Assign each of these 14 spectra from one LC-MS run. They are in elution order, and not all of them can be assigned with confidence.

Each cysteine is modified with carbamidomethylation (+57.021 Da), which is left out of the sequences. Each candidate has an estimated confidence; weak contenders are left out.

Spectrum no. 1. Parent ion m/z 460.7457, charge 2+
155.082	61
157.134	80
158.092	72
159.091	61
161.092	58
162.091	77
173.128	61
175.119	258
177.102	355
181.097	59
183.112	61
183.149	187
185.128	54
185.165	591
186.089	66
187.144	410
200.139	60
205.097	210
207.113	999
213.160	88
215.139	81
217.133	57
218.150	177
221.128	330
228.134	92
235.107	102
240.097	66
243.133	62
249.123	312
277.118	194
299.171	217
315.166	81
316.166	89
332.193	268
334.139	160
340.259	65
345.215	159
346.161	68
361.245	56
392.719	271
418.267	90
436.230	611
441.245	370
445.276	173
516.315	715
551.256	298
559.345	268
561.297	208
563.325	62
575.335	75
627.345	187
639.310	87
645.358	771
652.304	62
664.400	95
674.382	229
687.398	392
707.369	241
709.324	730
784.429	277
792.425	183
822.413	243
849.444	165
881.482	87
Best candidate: AGFEALNAK [near certain, 99%]
Calculated mass: 919.4763 Da
Backbone bonds with an ion: 7 of 8
Source protein: DNA ligase (ligA, Q9I3I4)
Stretches of unproven order: A8-K9
Fragment ions: y2 218.150, y3 332.193, y4 445.276, y5 516.315, y6 645.358, y7 792.425, y8 849.444, y2-H2O 200.139, y3-NH3 315.166, y6-H2O 627.345, int. ALN 299.171, int. GFE 334.139

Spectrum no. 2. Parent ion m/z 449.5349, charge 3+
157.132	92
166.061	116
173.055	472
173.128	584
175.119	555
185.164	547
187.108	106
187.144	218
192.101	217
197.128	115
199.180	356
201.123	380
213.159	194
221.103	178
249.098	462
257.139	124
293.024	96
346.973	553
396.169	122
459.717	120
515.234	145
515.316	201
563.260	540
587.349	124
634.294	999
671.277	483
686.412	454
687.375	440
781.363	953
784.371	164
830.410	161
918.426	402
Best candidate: DGGAQHFADCLR [near certain, 99%]
Calculated mass: 1345.5833 Da
Backbone bonds with an ion: 6 of 11
Source protein: Lipoyl synthase (lipA, Q9HX25)
Stretches of unproven order: D1-G2, G3-Q5, D9-L11
Fragment ions: y1 175.119, y4 563.260, y5 634.294, y6 781.363, y7 918.426, y7++ 459.717, b2 173.055, y8-NH3++ 515.234

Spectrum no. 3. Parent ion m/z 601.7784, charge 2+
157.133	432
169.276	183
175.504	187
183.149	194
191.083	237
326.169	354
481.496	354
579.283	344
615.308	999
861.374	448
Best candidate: MPLDMPADQGK [toss-up, 60%]
Fragment ions: y6 615.308, y8 861.374, int. PLD 326.169

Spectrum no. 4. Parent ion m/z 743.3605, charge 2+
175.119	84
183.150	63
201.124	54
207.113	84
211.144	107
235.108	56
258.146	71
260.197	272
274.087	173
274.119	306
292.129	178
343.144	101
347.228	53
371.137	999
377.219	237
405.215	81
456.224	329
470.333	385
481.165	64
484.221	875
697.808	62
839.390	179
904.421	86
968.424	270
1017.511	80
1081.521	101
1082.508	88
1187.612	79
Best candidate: FSGLIETM(ox)DESIK [near certain, 99%]
Calculated mass: 1484.7069 Da
Backbone bonds with an ion: 7 of 12
Source protein: ornithine decarboxylase (speC, Q9HVQ3)
Stretches of unproven order: F1-S2, T7-E10, I12-K13
Fragment ions: y2 260.197, y3 347.228, y7 839.390, y8 968.424, y9 1081.521, b2 235.108, b3 292.129, b4 405.215, y9-CH4SO 1017.511, y11-CH4SO 1187.612, b3-H2O 274.119, a2 207.113, a4 377.219, int. SGL 258.146

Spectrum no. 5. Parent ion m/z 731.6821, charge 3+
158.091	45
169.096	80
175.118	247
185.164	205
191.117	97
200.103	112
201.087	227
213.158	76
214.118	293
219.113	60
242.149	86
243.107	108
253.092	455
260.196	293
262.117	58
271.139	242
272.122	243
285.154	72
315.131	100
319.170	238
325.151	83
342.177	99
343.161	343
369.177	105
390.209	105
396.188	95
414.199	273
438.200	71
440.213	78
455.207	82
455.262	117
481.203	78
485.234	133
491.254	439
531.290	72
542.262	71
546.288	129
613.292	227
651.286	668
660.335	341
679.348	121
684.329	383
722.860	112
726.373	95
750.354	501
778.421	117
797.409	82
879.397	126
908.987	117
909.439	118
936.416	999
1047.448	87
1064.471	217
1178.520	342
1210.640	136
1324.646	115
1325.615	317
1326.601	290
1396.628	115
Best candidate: AAAEAAAGAIAFNQGEVCTAGSR [near certain, 99%]
Calculated mass: 2192.0280 Da
Backbone bonds with an ion: 17 of 22
Source protein: Probable aldehyde dehydrogenase (PA5312, Q9HTP2)
Stretches of unproven order: A7-G8, A11-F12, G21-S22
Fragment ions: y1 175.118, y3 319.170, y4 390.209, y5 491.254, y6 651.286, y7 750.354, y8 879.397, y9 936.416, y10 1064.471, y11 1178.520, y13 1396.628, b3 214.118, b4 343.161, b5 414.199, b6 485.234, b8 613.292, b9 684.329, b10 797.409, y1-NH3 158.091, y10-NH3 1047.448, b4-H2O 325.151, b5-H2O 396.188, int. AF-CO 191.117, int. AAG 200.103, int. AE 201.087, int. AF 219.113, int. GAI 242.149, int. NQ 243.107, int. FN 262.117, int. AAAG 271.139, int. AAE 272.122, int. QGE 315.131

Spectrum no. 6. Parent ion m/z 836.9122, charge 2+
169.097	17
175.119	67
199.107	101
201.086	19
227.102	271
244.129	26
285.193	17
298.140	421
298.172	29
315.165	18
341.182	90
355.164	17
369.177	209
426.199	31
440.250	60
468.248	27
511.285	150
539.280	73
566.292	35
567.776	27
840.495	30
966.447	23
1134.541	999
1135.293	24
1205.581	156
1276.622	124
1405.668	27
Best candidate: GLPEAAPAEAAEYVER [very likely, 90%]
Calculated mass: 1671.8104 Da
Backbone bonds with an ion: 7 of 15
Source protein: Cysteine--tRNA ligase (cysS, Q9I2U7)
Stretches of unproven order: G1-P3, P7-A8, E9-E12, Y13-E15
Fragment ions: y1 175.119, y4 566.292, y8 966.447, y10 1134.541, y10++ 567.776, y11 1205.581, y12 1276.622, y13 1405.668, b5 468.248, b6 539.280, a5 440.250, a6 511.285, int. AP 169.097, int. PE-CO 199.107, int. EA 201.086, int. PE 227.102, int. PEA 298.140, int. PEAA 369.177

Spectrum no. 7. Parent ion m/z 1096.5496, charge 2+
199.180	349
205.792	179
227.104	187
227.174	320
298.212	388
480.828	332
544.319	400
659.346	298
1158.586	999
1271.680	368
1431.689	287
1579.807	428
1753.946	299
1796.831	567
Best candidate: LIAVGCFCIGTNQVDLNAAR [very likely, 90%]
Calculated mass: 2191.0878 Da
Backbone bonds with an ion: 7 of 19
Source protein: D-3-phosphoglycerate dehydrogenase (serA, Q9I6H5)
Stretches of unproven order: V4-F7, G10-V14, L16-R20
Fragment ions: y5 544.319, y6 659.346, y11 1158.586, y12 1271.680, y13 1431.689, b2 227.174, b3 298.212, a2 199.180

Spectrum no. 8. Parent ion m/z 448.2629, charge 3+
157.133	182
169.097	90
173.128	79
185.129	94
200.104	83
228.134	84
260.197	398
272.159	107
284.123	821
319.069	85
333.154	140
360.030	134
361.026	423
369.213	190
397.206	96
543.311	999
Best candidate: ALLNFAGLPADIK [very likely, 90%]
Calculated mass: 1341.7656 Da
Backbone bonds with an ion: 3 of 12
Source protein: Phosphoenolpyruvate synthase (ppsA, Q02KR1)
Stretches of unproven order: A1-L2, L3-L8, P9-D11, I12-K13
Fragment ions: y2 260.197, y5 543.311, y5++ 272.159, b2 185.129, a2 157.133, int. PA 169.097, int. LN 228.134, int. PAD 284.123, int. NFA 333.154, int. LPAD 397.206

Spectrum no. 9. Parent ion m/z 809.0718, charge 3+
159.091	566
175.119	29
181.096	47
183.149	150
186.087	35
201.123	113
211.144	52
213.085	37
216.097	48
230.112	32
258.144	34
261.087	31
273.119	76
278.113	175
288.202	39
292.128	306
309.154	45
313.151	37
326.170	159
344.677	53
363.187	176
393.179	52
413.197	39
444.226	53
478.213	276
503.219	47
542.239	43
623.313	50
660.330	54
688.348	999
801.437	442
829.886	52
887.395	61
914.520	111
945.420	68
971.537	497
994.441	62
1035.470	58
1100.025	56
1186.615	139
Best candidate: GAYQTFQGSLWSQGILPIDSEK [very likely, 90%]
Calculated mass: 2424.1961 Da
Backbone bonds with an ion: 8 of 21
Source protein: Ribonucleoside-diphosphate reductase (nrdA, Q9I4I1)
Stretches of unproven order: G1-Y3, Q4-W11, S12-Q13, P17-I18, S20-K22
Fragment ions: y3 363.187, y4 478.213, y6 688.348, y6++ 344.677, y7 801.437, y8 914.520, y9 971.537, y11 1186.615, b3 292.128, y2-H2O 258.144, b5-H2O 503.219, b10-H2O 1035.470, int. LP-CO 183.149, int. QG 186.087, int. SL 201.123, int. LP 211.144, int. SQ 216.097, int. QT 230.112, int. QGS 273.119, int. PID 326.170, int. YQT 393.179, int. GSLW 444.226, imm(W) 159.091

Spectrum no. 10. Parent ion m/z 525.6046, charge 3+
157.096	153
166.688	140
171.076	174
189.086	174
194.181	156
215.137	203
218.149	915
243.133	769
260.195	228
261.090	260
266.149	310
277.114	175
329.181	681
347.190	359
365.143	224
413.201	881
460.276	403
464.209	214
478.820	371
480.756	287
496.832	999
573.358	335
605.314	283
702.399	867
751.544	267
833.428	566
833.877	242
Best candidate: ESPSVEIMELIEAK [very likely, 90%]
Calculated mass: 1573.7909 Da
Backbone bonds with an ion: 5 of 13
Source protein: UDP-N-acetyl-D-glucosamine 6-dehydrogenase (wbpA, G3XD94)
Stretches of unproven order: E1-M8, A13-K14
Fragment ions: y2 218.149, y3 347.190, y4 460.276, y5 573.358, y6 702.399, y3-H2O 329.181, a2 189.086, int. EI-CO 215.137, int. EI 243.133, int. ME 261.090, int. PSVE 413.201

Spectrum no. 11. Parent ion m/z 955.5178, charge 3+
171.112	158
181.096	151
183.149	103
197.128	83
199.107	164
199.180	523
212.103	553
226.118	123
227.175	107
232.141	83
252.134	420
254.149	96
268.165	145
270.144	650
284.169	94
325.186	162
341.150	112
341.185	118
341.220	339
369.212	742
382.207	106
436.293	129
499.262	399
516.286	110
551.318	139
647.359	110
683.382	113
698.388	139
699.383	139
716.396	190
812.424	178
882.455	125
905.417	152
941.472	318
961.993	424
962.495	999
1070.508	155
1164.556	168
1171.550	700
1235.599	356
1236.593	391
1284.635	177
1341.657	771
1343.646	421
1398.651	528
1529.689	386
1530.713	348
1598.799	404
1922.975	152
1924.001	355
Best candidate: LIPTAVFSLPNIGTVGLTEEEALSAGHK [very likely, 90%]
Calculated mass: 2863.5331 Da
Backbone bonds with an ion: 12 of 27
Source protein: Glutathione reductase (gor, P23189)
Stretches of unproven order: P3-L9, P10-I12, G13-V15, A22-L23, S24-G26, H27-K28
Fragment ions: y2 284.169, y5 499.262, y7 683.382, y8 812.424, y9 941.472, y10 1070.508, y11 1171.550, y12 1284.635, y13 1341.657, y16 1598.799, y19 1922.975, y19++ 961.993, b2 227.175, a2 199.180, int. PTA-H2O 252.134, int. PTA 270.144, int. LPN 325.186, int. PTAV 369.212, int. PNIG 382.207
Apparently also in the isolation window: LGPLMYAEEEGEVFLGR, 2+, precursor 955.47. Ions: b2 171.112, y2 232.141, b3 268.165, y10 1164.556, y12 1398.651, y13 1529.689

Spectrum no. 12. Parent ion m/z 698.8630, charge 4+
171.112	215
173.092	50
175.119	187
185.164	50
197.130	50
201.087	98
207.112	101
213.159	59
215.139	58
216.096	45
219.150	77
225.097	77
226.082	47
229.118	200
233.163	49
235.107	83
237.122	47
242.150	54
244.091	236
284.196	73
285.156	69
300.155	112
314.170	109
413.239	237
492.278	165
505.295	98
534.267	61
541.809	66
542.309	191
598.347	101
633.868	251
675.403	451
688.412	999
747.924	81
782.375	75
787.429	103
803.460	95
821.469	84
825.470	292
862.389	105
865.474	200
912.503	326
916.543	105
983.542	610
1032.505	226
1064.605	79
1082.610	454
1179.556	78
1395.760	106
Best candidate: AVNEDGTLTYSFVEALVASHPGFIVR [near certain, 99%]
Calculated mass: 2791.4181 Da
Backbone bonds with an ion: 12 of 25
Source protein: cytochrome-c oxidase (ccoN1, Q9I3G3)
Stretches of unproven order: A1-V2, E4-F12, P21-V25
Fragment ions: y1 175.119, y6 688.412, y7 825.470, y7++ 413.239, y8 912.503, y9 983.542, y9++ 492.278, y10 1082.610, y10++ 541.809, y11++ 598.347, y12++ 633.868, y13 1395.760, y14++ 747.924, b2 171.112, b3 285.156, y10-H2O 1064.605, b8-H2O 782.375, int. EA-CO 173.092, int. LV-CO 185.164, int. TL-H2O 197.130, int. EA 201.087, int. SF-CO 207.112, int. LV 213.159, int. TL 215.139, int. NE-CO 216.096, int. SH 225.097, int. NE-H2O 226.082, int. VE 229.118, int. SF 235.107, int. NE 244.091, int. ALV 284.196, int. VEA 300.155, int. EAL 314.170

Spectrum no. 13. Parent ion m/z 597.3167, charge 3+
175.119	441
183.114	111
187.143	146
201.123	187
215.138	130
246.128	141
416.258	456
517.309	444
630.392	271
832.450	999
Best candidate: ITEVECLISDLTGIAR [very likely, 90%]
Calculated mass: 1788.9292 Da
Backbone bonds with an ion: 6 of 15
Source protein: Probable glutamine synthetase (spuB, Q9I6J3)
Stretches of unproven order: I1-T2, E3-I8, S9-D10, G13-A15
Fragment ions: y1 175.119, y4 416.258, y5 517.309, y6 630.392, y8 832.450, b2 215.138, a2 187.143, int. IS-H2O 183.114, int. IS 201.123

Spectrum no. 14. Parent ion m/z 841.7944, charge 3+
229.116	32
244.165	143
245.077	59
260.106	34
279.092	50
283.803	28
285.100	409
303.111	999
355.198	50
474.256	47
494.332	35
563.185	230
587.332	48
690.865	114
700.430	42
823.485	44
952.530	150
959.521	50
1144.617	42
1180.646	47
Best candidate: LPVIATLDELDEAALMQILTEPK [very likely, 90%]
Calculated mass: 2522.3553 Da
Backbone bonds with an ion: 9 of 22
Source protein: ATP-dependent Clp protease ATP-binding subunit ClpX (clpX, Q9I2U0)
Stretches of unproven order: L1-A5, T6-D8, L10-D11, E12-L15, M16-Q17, T20-E21, P22-K23
Fragment ions: y2 244.165, y4 474.256, y5 587.332, y6 700.430, y8 959.521, b5 494.332, b8 823.485, b9 952.530, b11 1180.646, y3-H2O 355.198, y4-NH3++ 229.116

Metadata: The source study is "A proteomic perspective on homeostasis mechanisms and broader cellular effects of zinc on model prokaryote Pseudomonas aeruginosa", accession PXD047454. The origin of the sample is Pseudomonas aeruginosa PAO1. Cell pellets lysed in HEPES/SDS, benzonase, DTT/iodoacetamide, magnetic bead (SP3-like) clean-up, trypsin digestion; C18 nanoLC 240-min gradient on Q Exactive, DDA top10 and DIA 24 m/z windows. Sample details: material: cells; medium: M9 minimal medium; time: 16 h (mid-log phase). The digesting enzyme was trypsin. The spectra were recorded on Q Exactive.